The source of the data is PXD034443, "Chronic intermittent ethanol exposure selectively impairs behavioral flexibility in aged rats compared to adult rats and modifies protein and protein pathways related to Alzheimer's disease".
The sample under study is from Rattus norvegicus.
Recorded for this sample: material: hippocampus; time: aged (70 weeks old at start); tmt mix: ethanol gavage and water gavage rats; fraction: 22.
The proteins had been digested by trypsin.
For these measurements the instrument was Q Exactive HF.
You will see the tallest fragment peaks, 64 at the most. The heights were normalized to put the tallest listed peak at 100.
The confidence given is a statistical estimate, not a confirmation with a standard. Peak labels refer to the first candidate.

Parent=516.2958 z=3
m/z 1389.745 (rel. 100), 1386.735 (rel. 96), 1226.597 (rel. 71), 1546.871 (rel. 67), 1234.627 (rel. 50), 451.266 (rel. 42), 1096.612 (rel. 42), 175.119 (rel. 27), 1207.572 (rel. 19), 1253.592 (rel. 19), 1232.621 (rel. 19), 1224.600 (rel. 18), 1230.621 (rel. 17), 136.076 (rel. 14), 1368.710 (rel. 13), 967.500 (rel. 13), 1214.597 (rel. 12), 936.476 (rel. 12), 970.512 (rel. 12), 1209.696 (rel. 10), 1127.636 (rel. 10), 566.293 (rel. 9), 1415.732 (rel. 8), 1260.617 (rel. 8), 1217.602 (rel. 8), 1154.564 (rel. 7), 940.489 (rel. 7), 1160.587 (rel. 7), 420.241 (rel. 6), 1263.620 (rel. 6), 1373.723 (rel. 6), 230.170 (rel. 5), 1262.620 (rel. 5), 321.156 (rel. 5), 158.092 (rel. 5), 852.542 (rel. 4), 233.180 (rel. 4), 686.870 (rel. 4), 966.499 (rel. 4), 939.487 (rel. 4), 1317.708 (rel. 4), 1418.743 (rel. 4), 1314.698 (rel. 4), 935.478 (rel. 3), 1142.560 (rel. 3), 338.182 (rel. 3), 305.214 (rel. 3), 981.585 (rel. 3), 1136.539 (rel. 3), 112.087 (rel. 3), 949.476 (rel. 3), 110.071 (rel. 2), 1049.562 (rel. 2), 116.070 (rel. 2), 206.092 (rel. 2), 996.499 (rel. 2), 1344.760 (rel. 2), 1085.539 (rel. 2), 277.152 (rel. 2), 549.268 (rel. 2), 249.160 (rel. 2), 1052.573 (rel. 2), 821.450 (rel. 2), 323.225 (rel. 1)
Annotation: 175.119 -> y1 +R; 338.182 -> y2 +Y; 451.266 -> y3 +L; 566.293 -> y4 +D; 1127.636 -> y6 +K[+304.2071]E; 420.241 -> b1 +[+304.2071]-D; 852.542 -> b2 +K[+304.2071]; 981.585 -> b3 +E; 1096.612 -> b4 +D; 1209.696 -> b5 +L; 158.092 -> y1-NH3; 321.156 -> y2-NH3; 549.268 -> y4-NH3; 1546.871 -> parent; 112.087 -> imm R-NH3; 136.076 -> imm Y; 305.214 -> tag ion
Best hit: [+304.2071]-DK[+304.2071]EDLYR 0.99
Mods: a TMTpro tag on the N-terminus and a TMTpro tag on K2
Theoretical neutral mass: 1545.8648 Da
Error: +0.5 ppm
Share of listed intensity explained: 30%
Cleavages seen: 6 of 6